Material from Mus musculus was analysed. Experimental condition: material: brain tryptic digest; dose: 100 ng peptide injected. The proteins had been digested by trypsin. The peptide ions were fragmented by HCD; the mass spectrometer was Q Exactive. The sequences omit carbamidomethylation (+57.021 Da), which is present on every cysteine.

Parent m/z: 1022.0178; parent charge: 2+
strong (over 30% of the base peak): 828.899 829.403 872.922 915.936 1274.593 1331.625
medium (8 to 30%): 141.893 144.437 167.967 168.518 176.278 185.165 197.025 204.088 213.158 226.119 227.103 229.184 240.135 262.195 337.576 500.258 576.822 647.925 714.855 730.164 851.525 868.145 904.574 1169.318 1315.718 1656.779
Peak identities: 1274.593 -> y_11 | 1331.625 -> y_12 +G | 1656.779 -> y_15 +PEV | 828.899 -> y_15++ | 915.936 -> y_17++ +SS | 213.158 -> b_2 +LV | 185.165 -> a_2 | 829.403 -> y_15++ isotope
Call: LVSSPEVGHDEFSTQALAR - 0.60
Measured neutral mass: 2042.021 Da